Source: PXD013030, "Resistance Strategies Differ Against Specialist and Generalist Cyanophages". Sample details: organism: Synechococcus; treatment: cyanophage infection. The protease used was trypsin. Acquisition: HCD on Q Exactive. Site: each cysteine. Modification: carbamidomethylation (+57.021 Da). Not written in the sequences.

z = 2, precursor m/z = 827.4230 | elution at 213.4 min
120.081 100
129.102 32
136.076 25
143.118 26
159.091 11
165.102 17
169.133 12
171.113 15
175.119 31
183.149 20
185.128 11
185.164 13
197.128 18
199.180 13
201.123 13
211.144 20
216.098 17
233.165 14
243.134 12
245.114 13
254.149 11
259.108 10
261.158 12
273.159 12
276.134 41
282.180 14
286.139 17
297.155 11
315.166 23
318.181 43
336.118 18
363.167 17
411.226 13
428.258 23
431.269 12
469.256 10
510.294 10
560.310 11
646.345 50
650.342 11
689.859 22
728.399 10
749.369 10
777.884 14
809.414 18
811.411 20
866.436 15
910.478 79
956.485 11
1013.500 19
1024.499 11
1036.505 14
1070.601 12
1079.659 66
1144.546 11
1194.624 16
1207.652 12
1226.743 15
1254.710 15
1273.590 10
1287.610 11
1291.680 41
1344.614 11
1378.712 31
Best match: FQSPGGGLVNLDFFR (99%)
Elemental formula: C77H112N20O21; Mass error: +0.2 ppm; Matched intensity: 36%; Bond coverage: 7 of 14; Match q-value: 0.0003
Marked peaks:
imm(F): 120.081
y1: 175.119
b2-17: 259.108
b2: 276.134
b3: 363.167
y3: 469.256
y12(2+): 646.345
y13(2+): 689.859
y6: 811.411
y7: 910.478
y11: 1194.624
y12: 1291.680
y13: 1378.712